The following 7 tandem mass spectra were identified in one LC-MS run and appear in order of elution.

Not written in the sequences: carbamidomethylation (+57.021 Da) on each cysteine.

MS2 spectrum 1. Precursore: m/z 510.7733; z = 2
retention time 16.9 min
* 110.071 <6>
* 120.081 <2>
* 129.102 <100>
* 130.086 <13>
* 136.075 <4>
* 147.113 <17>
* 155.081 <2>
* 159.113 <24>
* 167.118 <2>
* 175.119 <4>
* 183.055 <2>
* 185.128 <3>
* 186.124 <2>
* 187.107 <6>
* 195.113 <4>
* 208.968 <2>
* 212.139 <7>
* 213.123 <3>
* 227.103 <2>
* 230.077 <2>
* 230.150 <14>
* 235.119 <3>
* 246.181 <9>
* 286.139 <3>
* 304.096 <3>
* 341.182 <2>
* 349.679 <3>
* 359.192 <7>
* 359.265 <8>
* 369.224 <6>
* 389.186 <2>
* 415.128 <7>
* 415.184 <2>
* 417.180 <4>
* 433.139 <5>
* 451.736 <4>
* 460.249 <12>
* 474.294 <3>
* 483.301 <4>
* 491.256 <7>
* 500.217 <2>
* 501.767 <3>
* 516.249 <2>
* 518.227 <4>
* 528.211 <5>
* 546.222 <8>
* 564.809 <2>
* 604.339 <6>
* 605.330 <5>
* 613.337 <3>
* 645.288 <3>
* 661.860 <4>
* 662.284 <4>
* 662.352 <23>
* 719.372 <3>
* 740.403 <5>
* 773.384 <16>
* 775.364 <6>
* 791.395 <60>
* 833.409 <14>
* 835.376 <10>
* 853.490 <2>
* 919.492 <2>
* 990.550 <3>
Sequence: TKEGMDLVK
Assignment confidence: 99%
Calculated mass: 1019.5321 Da; Intensity explained: 65%
Peaks accounted for:
* 110.071 <6> = unassigned
* 120.081 <2> = unassigned
* 129.102 <100> = y1-H2O
* 130.086 <13> = y1-NH3
* 136.075 <4> = unassigned
* 147.113 <17> = y1
* 155.081 <2> = unassigned
* 159.113 <24> = unassigned
* 167.118 <2> = unassigned
* 175.119 <4> = unassigned
* 183.055 <2> = unassigned
* 185.128 <3> = unassigned
* 186.124 <2> = unassigned
* 187.107 <6> = unassigned
* 195.113 <4> = unassigned
* 208.968 <2> = unassigned
* 212.139 <7> = b2-H2O
* 213.123 <3> = b2-NH3
* 227.103 <2> = unassigned
* 230.077 <2> = unassigned
* 230.150 <14> = b2
* 235.119 <3> = unassigned
* 246.181 <9> = y2
* 286.139 <3> = unassigned
* 304.096 <3> = internal GMD
* 341.182 <2> = b3-H2O
* 349.679 <3> = unassigned
* 359.192 <7> = b3
* 359.265 <8> = y3
* 369.224 <6> = unassigned
* 389.186 <2> = unassigned
* 415.128 <7> = unassigned
* 415.184 <2> = unassigned
* 417.180 <4> = internal GMDL
* 433.139 <5> = internal EGMD
* 451.736 <4> = y8-NH3++
* 460.249 <12> = y8++
* 474.294 <3> = y4
* 483.301 <4> = unassigned
* 491.256 <7> = unassigned
* 500.217 <2> = unassigned
* 501.767 <3> = precursor-H2O++
* 516.249 <2> = unassigned
* 518.227 <4> = unassigned
* 528.211 <5> = unassigned
* 546.222 <8> = unassigned
* 564.809 <2> = unassigned
* 604.339 <6> = unassigned
* 605.330 <5> = y5
* 613.337 <3> = unassigned
* 645.288 <3> = unassigned
* 661.860 <4> = unassigned
* 662.284 <4> = b6
* 662.352 <23> = y6
* 719.372 <3> = unassigned
* 740.403 <5> = unassigned
* 773.384 <16> = y7-H2O
* 775.364 <6> = b7
* 791.395 <60> = y7
* 833.409 <14> = unassigned
* 835.376 <10> = unassigned
* 853.490 <2> = unassigned
* 919.492 <2> = y8
* 990.550 <3> = unassigned

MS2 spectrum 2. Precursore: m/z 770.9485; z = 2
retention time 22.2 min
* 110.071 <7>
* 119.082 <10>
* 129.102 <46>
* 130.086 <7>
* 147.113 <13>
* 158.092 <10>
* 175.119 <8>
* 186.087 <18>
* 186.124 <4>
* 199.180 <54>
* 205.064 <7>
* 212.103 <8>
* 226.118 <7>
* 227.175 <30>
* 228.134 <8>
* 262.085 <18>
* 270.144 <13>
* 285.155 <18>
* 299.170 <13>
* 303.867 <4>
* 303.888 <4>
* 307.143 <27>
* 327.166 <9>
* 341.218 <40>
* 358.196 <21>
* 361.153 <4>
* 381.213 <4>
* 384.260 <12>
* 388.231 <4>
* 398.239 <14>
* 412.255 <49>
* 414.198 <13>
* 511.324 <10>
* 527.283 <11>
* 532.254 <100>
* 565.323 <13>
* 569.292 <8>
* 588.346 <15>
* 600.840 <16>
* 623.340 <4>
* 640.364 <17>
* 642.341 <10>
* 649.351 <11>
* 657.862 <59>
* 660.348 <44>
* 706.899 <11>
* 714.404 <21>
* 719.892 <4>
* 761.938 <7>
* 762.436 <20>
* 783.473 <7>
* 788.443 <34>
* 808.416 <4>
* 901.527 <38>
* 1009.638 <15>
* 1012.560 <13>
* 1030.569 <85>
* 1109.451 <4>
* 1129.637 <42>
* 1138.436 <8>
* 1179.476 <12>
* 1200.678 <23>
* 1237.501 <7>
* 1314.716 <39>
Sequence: LINAVELKKPQCK
Assignment confidence: 99%
Calculated mass: 1539.8807 Da; Intensity explained: 81%
Peaks accounted for:
* 110.071 <7> = unassigned
* 119.082 <10> = unassigned
* 129.102 <46> = y1-H2O
* 130.086 <7> = y1-NH3
* 147.113 <13> = y1
* 158.092 <10> = internal NA-CO
* 175.119 <8> = unassigned
* 186.087 <18> = internal NA
* 186.124 <4> = unassigned
* 199.180 <54> = a2
* 205.064 <7> = unassigned
* 212.103 <8> = unassigned
* 226.118 <7> = internal PQ
* 227.175 <30> = b2
* 228.134 <8> = internal IN
* 262.085 <18> = unassigned
* 270.144 <13> = unassigned
* 285.155 <18> = internal NAV
* 299.170 <13> = internal INA
* 303.867 <4> = unassigned
* 303.888 <4> = unassigned
* 307.143 <27> = y2
* 327.166 <9> = unassigned
* 341.218 <40> = b3
* 358.196 <21> = unassigned
* 361.153 <4> = unassigned
* 381.213 <4> = unassigned
* 384.260 <12> = a4
* 388.231 <4> = unassigned
* 398.239 <14> = internal INAV
* 412.255 <49> = b4
* 414.198 <13> = internal NAVE
* 511.324 <10> = b5
* 527.283 <11> = unassigned
* 532.254 <100> = y4
* 565.323 <13> = y9++
* 569.292 <8> = unassigned
* 588.346 <15> = unassigned
* 600.840 <16> = y10++
* 623.340 <4> = b6-NH3
* 640.364 <17> = b6
* 642.341 <10> = unassigned
* 649.351 <11> = y11-NH3++
* 657.862 <59> = y11++
* 660.348 <44> = y5
* 706.899 <11> = unassigned
* 714.404 <21> = y12++
* 719.892 <4> = unassigned
* 761.938 <7> = precursor-H2O++
* 762.436 <20> = precursor-NH3++
* 783.473 <7> = unassigned
* 788.443 <34> = y6
* 808.416 <4> = unassigned
* 901.527 <38> = y7
* 1009.638 <15> = b9
* 1012.560 <13> = y8-H2O
* 1030.569 <85> = y8
* 1109.451 <4> = unassigned
* 1129.637 <42> = y9
* 1138.436 <8> = unassigned
* 1179.476 <12> = unassigned
* 1200.678 <23> = y10
* 1237.501 <7> = unassigned
* 1314.716 <39> = y11

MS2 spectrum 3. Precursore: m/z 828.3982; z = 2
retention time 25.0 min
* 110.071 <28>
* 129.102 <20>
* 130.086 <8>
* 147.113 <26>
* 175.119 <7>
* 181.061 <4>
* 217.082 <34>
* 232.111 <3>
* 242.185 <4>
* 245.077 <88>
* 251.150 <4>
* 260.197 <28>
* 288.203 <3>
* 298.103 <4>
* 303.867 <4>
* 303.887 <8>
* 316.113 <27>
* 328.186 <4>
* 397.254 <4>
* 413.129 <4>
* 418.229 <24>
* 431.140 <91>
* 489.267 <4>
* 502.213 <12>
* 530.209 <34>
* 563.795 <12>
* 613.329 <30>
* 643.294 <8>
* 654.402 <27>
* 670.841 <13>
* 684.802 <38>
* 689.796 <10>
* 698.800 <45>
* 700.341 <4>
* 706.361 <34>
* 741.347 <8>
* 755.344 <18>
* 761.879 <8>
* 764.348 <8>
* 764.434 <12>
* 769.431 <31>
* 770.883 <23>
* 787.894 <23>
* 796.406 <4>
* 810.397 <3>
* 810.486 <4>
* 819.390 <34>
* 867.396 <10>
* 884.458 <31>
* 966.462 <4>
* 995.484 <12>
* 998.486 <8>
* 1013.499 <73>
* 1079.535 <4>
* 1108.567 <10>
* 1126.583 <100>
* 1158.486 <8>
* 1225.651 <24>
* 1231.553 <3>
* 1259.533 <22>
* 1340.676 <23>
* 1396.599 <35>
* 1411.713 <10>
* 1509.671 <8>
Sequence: DEADVLEDDRTHIK
Assignment confidence: 99%
Calculated mass: 1654.7798 Da; Intensity explained: 85%
Peaks accounted for:
* 110.071 <28> = imm. H
* 129.102 <20> = y1-H2O
* 130.086 <8> = y1-NH3
* 147.113 <26> = y1
* 175.119 <7> = unassigned
* 181.061 <4> = unassigned
* 217.082 <34> = a2
* 232.111 <3> = unassigned
* 242.185 <4> = y2-H2O
* 245.077 <88> = b2
* 251.150 <4> = internal HI
* 260.197 <28> = y2
* 288.203 <3> = unassigned
* 298.103 <4> = b3-H2O
* 303.867 <4> = unassigned
* 303.887 <8> = unassigned
* 316.113 <27> = b3
* 328.186 <4> = internal DVL
* 397.254 <4> = y3
* 413.129 <4> = b4-H2O
* 418.229 <24> = unassigned
* 431.140 <91> = b4
* 489.267 <4> = unassigned
* 502.213 <12> = a5
* 530.209 <34> = b5
* 563.795 <12> = y9++
* 613.329 <30> = y10++
* 643.294 <8> = b6
* 654.402 <27> = y5
* 670.841 <13> = y11++
* 684.802 <38> = unassigned
* 689.796 <10> = b12-H2O++
* 698.800 <45> = b12++
* 700.341 <4> = unassigned
* 706.361 <34> = y12++
* 741.347 <8> = unassigned
* 755.344 <18> = b13++
* 761.879 <8> = y13-H2O++
* 764.348 <8> = unassigned
* 764.434 <12> = unassigned
* 769.431 <31> = y6
* 770.883 <23> = y13++
* 787.894 <23> = unassigned
* 796.406 <4> = unassigned
* 810.397 <3> = unassigned
* 810.486 <4> = unassigned
* 819.390 <34> = precursor-H2O++
* 867.396 <10> = unassigned
* 884.458 <31> = y7
* 966.462 <4> = unassigned
* 995.484 <12> = y8-H2O
* 998.486 <8> = unassigned
* 1013.499 <73> = y8
* 1079.535 <4> = unassigned
* 1108.567 <10> = y9-H2O
* 1126.583 <100> = y9
* 1158.486 <8> = b10
* 1225.651 <24> = y10
* 1231.553 <3> = unassigned
* 1259.533 <22> = b11
* 1340.676 <23> = y11
* 1396.599 <35> = b12
* 1411.713 <10> = y12
* 1509.671 <8> = b13

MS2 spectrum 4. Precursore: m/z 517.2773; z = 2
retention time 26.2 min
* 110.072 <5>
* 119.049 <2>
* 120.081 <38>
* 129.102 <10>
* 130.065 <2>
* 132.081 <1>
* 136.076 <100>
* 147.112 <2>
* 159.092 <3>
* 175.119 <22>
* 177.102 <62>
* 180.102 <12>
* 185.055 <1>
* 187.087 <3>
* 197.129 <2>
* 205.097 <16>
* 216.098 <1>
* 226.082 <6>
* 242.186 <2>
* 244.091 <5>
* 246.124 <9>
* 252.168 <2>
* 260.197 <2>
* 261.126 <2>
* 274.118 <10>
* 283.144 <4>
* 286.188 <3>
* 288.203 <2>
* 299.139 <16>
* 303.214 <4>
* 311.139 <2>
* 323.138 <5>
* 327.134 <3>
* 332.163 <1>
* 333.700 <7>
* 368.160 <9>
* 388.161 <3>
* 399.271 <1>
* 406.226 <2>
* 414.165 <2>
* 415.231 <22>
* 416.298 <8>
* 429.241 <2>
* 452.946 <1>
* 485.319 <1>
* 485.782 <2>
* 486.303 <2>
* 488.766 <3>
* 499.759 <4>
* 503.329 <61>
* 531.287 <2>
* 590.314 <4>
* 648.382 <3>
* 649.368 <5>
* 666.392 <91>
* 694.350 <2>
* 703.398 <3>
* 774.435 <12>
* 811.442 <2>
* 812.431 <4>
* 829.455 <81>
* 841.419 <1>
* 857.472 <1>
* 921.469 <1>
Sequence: GFYYSLKR
Assignment confidence: 99%
Calculated mass: 1032.5393 Da; Intensity explained: 83%
Peaks accounted for:
* 110.072 <5> = unassigned
* 119.049 <2> = unassigned
* 120.081 <38> = imm. F
* 129.102 <10> = unassigned
* 130.065 <2> = unassigned
* 132.081 <1> = unassigned
* 136.076 <100> = imm. Y
* 147.112 <2> = unassigned
* 159.092 <3> = unassigned
* 175.119 <22> = y1
* 177.102 <62> = a2
* 180.102 <12> = unassigned
* 185.055 <1> = unassigned
* 187.087 <3> = b2-H2O
* 197.129 <2> = unassigned
* 205.097 <16> = b2
* 216.098 <1> = unassigned
* 226.082 <6> = unassigned
* 242.186 <2> = internal LK
* 244.091 <5> = unassigned
* 246.124 <9> = unassigned
* 252.168 <2> = y4++
* 260.197 <2> = unassigned
* 261.126 <2> = unassigned
* 274.118 <10> = unassigned
* 283.144 <4> = internal FY-CO
* 286.188 <3> = y2-NH3
* 288.203 <2> = unassigned
* 299.139 <16> = internal YY-CO
* 303.214 <4> = y2
* 311.139 <2> = internal FY
* 323.138 <5> = unassigned
* 327.134 <3> = internal YY
* 332.163 <1> = unassigned
* 333.700 <7> = y5++
* 368.160 <9> = b3
* 388.161 <3> = unassigned
* 399.271 <1> = y3-NH3
* 406.226 <2> = y6-H2O++
* 414.165 <2> = internal YYS
* 415.231 <22> = y6++
* 416.298 <8> = y3
* 429.241 <2> = unassigned
* 452.946 <1> = unassigned
* 485.319 <1> = y4-H2O
* 485.782 <2> = unassigned
* 486.303 <2> = y4-NH3
* 488.766 <3> = y7++
* 499.759 <4> = unassigned
* 503.329 <61> = y4
* 531.287 <2> = unassigned
* 590.314 <4> = unassigned
* 648.382 <3> = y5-H2O
* 649.368 <5> = y5-NH3
* 666.392 <91> = y5
* 694.350 <2> = unassigned
* 703.398 <3> = unassigned
* 774.435 <12> = unassigned
* 811.442 <2> = y6-H2O
* 812.431 <4> = y6-NH3
* 829.455 <81> = y6
* 841.419 <1> = b7-H2O
* 857.472 <1> = unassigned
* 921.469 <1> = unassigned

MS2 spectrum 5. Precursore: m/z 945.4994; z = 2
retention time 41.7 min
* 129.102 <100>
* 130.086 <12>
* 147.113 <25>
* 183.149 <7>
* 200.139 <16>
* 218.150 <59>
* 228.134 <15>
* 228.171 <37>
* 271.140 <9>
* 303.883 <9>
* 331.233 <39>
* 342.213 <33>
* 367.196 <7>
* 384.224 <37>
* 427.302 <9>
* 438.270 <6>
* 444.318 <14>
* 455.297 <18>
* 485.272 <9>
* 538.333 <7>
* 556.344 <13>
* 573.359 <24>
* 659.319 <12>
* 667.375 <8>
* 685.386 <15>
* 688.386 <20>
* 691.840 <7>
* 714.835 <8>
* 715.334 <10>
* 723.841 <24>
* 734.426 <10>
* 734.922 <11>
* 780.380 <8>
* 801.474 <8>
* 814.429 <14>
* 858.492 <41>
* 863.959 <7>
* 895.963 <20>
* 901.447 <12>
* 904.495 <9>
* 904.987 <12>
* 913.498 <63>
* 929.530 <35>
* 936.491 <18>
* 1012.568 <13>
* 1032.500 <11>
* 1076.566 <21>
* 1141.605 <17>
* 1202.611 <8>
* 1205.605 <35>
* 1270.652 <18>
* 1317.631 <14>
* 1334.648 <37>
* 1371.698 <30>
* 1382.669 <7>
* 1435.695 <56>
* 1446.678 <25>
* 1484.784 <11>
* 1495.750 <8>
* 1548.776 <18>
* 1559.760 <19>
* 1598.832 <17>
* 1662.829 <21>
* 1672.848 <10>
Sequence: VKNLTEEM[Oxidation]AGLDEIIAK
Assignment confidence: 99%
Calculated mass: 1888.9816 Da; Intensity explained: 89%
Peaks accounted for:
* 129.102 <100> = y1-H2O
* 130.086 <12> = y1-NH3
* 147.113 <25> = y1
* 183.149 <7> = unassigned
* 200.139 <16> = y2-H2O
* 218.150 <59> = y2
* 228.134 <15> = internal NL
* 228.171 <37> = b2
* 271.140 <9> = unassigned
* 303.883 <9> = unassigned
* 331.233 <39> = y3
* 342.213 <33> = b3
* 367.196 <7> = unassigned
* 384.224 <37> = unassigned
* 427.302 <9> = a4
* 438.270 <6> = b4-NH3
* 444.318 <14> = y4
* 455.297 <18> = b4
* 485.272 <9> = unassigned
* 538.333 <7> = b5-H2O
* 556.344 <13> = b5
* 573.359 <24> = y5
* 659.319 <12> = b12++
* 667.375 <8> = b6-H2O
* 685.386 <15> = b6
* 688.386 <20> = y6
* 691.840 <7> = unassigned
* 714.835 <8> = b13-H2O++
* 715.334 <10> = b13-NH3++
* 723.841 <24> = b13++
* 734.426 <10> = unassigned
* 734.922 <11> = unassigned
* 780.380 <8> = b14++
* 801.474 <8> = y7
* 814.429 <14> = b7
* 858.492 <41> = y8
* 863.959 <7> = y16-CH4SO++
* 895.963 <20> = y16++
* 901.447 <12> = unassigned
* 904.495 <9> = unassigned
* 904.987 <12> = unassigned
* 913.498 <63> = precursor-CH4SO++
* 929.530 <35> = y9
* 936.491 <18> = precursor-H2O++
* 1012.568 <13> = y10-CH4SO
* 1032.500 <11> = b9
* 1076.566 <21> = y10
* 1141.605 <17> = y11-CH4SO
* 1202.611 <8> = b11
* 1205.605 <35> = y11
* 1270.652 <18> = y12-CH4SO
* 1317.631 <14> = b12
* 1334.648 <37> = y12
* 1371.698 <30> = y13-CH4SO
* 1382.669 <7> = b13-CH4SO
* 1435.695 <56> = y13
* 1446.678 <25> = b13
* 1484.784 <11> = y14-CH4SO
* 1495.750 <8> = unassigned
* 1548.776 <18> = y14
* 1559.760 <19> = b14
* 1598.832 <17> = y15-CH4SO
* 1662.829 <21> = y15
* 1672.848 <10> = b15

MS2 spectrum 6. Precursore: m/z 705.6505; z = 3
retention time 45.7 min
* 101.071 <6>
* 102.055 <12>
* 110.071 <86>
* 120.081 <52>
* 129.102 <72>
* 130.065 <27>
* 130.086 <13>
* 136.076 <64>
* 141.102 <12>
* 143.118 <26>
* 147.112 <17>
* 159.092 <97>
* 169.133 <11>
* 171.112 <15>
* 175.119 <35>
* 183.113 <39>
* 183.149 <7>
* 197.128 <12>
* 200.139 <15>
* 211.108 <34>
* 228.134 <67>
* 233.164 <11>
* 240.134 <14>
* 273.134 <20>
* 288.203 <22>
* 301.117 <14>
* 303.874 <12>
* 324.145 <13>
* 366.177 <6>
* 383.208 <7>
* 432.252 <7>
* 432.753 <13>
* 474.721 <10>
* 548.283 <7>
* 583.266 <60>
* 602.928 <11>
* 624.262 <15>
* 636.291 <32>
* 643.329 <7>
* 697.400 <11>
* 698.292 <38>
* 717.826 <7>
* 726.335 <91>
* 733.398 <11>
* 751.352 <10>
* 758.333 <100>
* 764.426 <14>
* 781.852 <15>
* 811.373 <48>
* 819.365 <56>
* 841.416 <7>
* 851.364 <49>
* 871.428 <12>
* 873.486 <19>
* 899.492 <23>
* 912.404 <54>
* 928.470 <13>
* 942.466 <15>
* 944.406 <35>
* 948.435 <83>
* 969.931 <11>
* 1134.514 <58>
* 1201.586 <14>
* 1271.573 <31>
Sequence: LNWGEPM[Oxidation]HWHLDMYNR
Assignment confidence: 99%
Calculated mass: 2113.9251 Da; Intensity explained: 64%
Peaks accounted for:
* 101.071 <6> = unassigned
* 102.055 <12> = imm. E
* 110.071 <86> = imm. H
* 120.081 <52> = unassigned
* 129.102 <72> = unassigned
* 130.065 <27> = unassigned
* 130.086 <13> = unassigned
* 136.076 <64> = imm. Y
* 141.102 <12> = unassigned
* 143.118 <26> = unassigned
* 147.112 <17> = unassigned
* 159.092 <97> = imm. W
* 169.133 <11> = unassigned
* 171.112 <15> = unassigned
* 175.119 <35> = y1
* 183.113 <39> = unassigned
* 183.149 <7> = unassigned
* 197.128 <12> = unassigned
* 200.139 <15> = a2
* 211.108 <34> = b2-NH3
* 228.134 <67> = b2
* 233.164 <11> = unassigned
* 240.134 <14> = unassigned
* 273.134 <20> = unassigned
* 288.203 <22> = unassigned
* 301.117 <14> = unassigned
* 303.874 <12> = unassigned
* 324.145 <13> = internal HW
* 366.177 <6> = internal HLD
* 383.208 <7> = unassigned
* 432.252 <7> = unassigned
* 432.753 <13> = unassigned
* 474.721 <10> = y7++
* 548.283 <7> = unassigned
* 583.266 <60> = y4
* 602.928 <11> = unassigned
* 624.262 <15> = unassigned
* 636.291 <32> = y9++
* 643.329 <7> = unassigned
* 697.400 <11> = unassigned
* 698.292 <38> = y5
* 717.826 <7> = unassigned
* 726.335 <91> = y11-CH4SO++
* 733.398 <11> = unassigned
* 751.352 <10> = unassigned
* 758.333 <100> = y11++
* 764.426 <14> = unassigned
* 781.852 <15> = unassigned
* 811.373 <48> = y6
* 819.365 <56> = y13-CH4SO++
* 841.416 <7> = unassigned
* 851.364 <49> = y13++
* 871.428 <12> = unassigned
* 873.486 <19> = unassigned
* 899.492 <23> = unassigned
* 912.404 <54> = y14-CH4SO++
* 928.470 <13> = unassigned
* 942.466 <15> = unassigned
* 944.406 <35> = y14++
* 948.435 <83> = y7
* 969.931 <11> = unassigned
* 1134.514 <58> = y8
* 1201.586 <14> = unassigned
* 1271.573 <31> = y9

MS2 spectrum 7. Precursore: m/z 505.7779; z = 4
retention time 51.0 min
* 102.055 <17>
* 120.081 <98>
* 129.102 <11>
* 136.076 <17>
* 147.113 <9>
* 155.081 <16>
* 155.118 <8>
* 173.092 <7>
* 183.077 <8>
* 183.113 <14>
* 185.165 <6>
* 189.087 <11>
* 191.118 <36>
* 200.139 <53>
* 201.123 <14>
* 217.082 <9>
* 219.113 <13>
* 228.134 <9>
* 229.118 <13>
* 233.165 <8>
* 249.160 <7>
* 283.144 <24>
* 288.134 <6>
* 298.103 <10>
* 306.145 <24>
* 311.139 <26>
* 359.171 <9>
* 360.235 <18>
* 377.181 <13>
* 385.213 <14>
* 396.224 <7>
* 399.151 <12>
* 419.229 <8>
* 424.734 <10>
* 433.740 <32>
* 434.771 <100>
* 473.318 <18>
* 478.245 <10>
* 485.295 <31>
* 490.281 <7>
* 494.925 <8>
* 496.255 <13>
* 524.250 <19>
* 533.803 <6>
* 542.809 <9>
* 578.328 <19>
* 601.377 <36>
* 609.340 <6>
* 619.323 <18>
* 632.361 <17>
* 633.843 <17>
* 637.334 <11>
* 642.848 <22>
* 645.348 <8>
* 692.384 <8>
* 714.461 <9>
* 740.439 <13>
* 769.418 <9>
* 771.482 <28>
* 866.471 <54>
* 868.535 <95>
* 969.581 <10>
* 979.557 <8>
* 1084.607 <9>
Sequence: AFTGFIVEADTPGIQIGRK
Assignment confidence: 99%
Calculated mass: 2019.0789 Da; Intensity explained: 67%
Peaks accounted for:
* 102.055 <17> = imm. E
* 120.081 <98> = imm. F
* 129.102 <11> = y1-H2O
* 136.076 <17> = unassigned
* 147.113 <9> = y1
* 155.081 <16> = internal PG
* 155.118 <8> = unassigned
* 173.092 <7> = unassigned
* 183.077 <8> = unassigned
* 183.113 <14> = unassigned
* 185.165 <6> = unassigned
* 189.087 <11> = internal DT-CO
* 191.118 <36> = a2
* 200.139 <53> = unassigned
* 201.123 <14> = internal VE-CO
* 217.082 <9> = internal DT
* 219.113 <13> = b2
* 228.134 <9> = unassigned
* 229.118 <13> = internal VE
* 233.165 <8> = unassigned
* 249.160 <7> = unassigned
* 283.144 <24> = unassigned
* 288.134 <6> = internal FTG-H2O
* 298.103 <10> = unassigned
* 306.145 <24> = internal FTG
* 311.139 <26> = unassigned
* 359.171 <9> = b4-H2O
* 360.235 <18> = y3
* 377.181 <13> = b4
* 385.213 <14> = unassigned
* 396.224 <7> = internal PGIQ
* 399.151 <12> = unassigned
* 419.229 <8> = internal TGFI
* 424.734 <10> = unassigned
* 433.740 <32> = unassigned
* 434.771 <100> = y8++
* 473.318 <18> = y4
* 478.245 <10> = unassigned
* 485.295 <31> = y9++
* 490.281 <7> = unassigned
* 494.925 <8> = unassigned
* 496.255 <13> = a5
* 524.250 <19> = b5
* 533.803 <6> = y10-H2O++
* 542.809 <9> = y10++
* 578.328 <19> = y11++
* 601.377 <36> = y5
* 609.340 <6> = a6
* 619.323 <18> = b6-H2O
* 632.361 <17> = unassigned
* 633.843 <17> = y12-H2O++
* 637.334 <11> = b6
* 642.848 <22> = y12++
* 645.348 <8> = unassigned
* 692.384 <8> = y13++
* 714.461 <9> = y6
* 740.439 <13> = unassigned
* 769.418 <9> = unassigned
* 771.482 <28> = y7
* 866.471 <54> = unassigned
* 868.535 <95> = y8
* 969.581 <10> = y9
* 979.557 <8> = unassigned
* 1084.607 <9> = y10

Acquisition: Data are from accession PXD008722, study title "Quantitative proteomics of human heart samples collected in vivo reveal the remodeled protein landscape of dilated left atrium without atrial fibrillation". Organism(s): Homo sapiens. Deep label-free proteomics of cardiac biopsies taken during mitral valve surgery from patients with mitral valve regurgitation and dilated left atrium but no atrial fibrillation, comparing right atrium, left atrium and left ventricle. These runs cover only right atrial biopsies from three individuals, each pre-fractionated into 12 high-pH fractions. Experimental condition: material: right atrium biopsy; clinical group: mitral valve regurgitation; fraction: 5. The sample was digested using trypsin. Acquisition details: instrument Q Exactive, fragmentation HCD.